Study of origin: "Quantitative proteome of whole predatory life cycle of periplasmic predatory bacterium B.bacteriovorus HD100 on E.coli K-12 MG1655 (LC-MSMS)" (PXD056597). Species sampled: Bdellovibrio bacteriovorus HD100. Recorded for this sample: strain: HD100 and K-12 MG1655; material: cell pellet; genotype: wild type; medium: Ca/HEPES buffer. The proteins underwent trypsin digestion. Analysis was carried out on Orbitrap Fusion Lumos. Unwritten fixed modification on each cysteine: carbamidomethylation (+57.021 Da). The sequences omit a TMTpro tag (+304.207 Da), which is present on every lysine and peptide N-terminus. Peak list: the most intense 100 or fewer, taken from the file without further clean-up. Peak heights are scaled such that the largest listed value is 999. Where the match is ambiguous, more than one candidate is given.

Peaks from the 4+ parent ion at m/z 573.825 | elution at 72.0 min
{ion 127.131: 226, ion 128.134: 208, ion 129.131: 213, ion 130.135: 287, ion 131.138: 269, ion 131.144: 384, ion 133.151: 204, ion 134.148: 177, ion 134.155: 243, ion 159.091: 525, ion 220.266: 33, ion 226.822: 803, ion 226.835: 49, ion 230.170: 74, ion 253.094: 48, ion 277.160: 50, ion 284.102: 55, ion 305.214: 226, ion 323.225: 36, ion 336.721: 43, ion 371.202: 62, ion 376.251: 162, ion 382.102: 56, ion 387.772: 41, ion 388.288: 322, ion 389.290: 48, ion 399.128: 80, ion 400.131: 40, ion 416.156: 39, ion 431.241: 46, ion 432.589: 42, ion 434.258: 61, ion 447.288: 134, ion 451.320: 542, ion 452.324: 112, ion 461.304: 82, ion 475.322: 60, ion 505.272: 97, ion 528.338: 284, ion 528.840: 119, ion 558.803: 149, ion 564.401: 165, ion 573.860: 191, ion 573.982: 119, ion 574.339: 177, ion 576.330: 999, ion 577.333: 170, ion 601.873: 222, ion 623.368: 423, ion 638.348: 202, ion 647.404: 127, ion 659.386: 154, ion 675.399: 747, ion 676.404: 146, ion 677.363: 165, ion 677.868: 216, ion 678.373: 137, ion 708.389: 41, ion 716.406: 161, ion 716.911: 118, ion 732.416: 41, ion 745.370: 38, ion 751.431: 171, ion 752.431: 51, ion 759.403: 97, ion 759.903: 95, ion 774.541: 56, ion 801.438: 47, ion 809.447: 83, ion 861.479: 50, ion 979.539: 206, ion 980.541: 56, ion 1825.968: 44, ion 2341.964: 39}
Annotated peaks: 576.330: b3; 675.399: b4; 451.320: y1; 159.091: Imm-W; 623.368: y3; 131.144: reporter; 130.135: reporter; 528.338: y4^2; 131.138: reporter; 134.155: reporter; 305.214: whole tag; 127.131: reporter; 601.873: y5^2; 129.131: reporter; 128.134: reporter; 133.151: reporter; 134.148: reporter; 577.333: b3 13C; 376.251: b1; 716.406: y7^2; 659.386: y6^2; 676.404: b4 13C; 447.288: b2; 647.404: a4; 528.840: y4^2 13C; 716.911: y7^2 13C; 452.324: y1 13C; 809.447: y8^2; 861.479: b5; 416.156: int(WND)
Possible identities:
1) AAEVWNDFKGDK, 99%
Mods: only the fixed ones
Calculated mass: 2291.2732 Da
Matched intensity: 62%
Protein match: Tetratricopeptide repeat protein (Bd3409, Q6MHX5)
Observed mass: 2291.271 Da
Order not shown by the fragments: G10-D11